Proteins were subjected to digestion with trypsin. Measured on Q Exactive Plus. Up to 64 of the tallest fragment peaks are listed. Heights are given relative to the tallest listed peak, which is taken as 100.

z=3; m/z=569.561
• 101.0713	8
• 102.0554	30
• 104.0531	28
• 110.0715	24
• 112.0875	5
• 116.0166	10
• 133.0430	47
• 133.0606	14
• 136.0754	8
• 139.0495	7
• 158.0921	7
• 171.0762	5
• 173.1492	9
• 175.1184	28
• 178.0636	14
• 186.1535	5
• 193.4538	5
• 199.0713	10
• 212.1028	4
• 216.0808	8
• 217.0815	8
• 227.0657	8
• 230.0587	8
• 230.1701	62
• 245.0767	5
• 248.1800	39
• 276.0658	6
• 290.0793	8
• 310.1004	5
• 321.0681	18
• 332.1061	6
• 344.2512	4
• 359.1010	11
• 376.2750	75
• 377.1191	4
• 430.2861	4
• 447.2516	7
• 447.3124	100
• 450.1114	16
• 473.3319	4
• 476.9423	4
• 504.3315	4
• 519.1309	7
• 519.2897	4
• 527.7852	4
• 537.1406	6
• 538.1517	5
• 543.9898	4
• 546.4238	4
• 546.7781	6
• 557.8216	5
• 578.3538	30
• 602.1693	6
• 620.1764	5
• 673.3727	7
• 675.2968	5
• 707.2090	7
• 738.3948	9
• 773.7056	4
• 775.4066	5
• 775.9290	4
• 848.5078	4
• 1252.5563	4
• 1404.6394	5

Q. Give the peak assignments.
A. 447.3124 y2+; 376.2750 y1+; 230.1701 intact tag; 133.0430 a1+; 578.3538 y3+; 102.0554 imm E; 104.0531 imm M; 321.0681 b2+; 450.1114 b3+; 199.0713 int. ES-H2O; 227.0657 int. ED-H2O; 290.0793 int. C[Carbamidomethyl]E; 217.0815 int. ES; 707.2090 b6-H2O+; 519.1309 b4-H2O+; 332.1061 int. SED; 276.0658 int. DC[Carbamidomethyl]; 537.1406 b4+; 245.0767 int. ED; 620.1764 b5-H2O+; 430.2861 y2-NH3+

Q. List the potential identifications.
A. C[Carbamidomethyl]C[Carbamidomethyl]ESTSEDC[Carbamidomethyl]MAK[TMT6plex]
Conf.: 99%
Competing matches: nothing close

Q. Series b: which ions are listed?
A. b2, b3 and b4.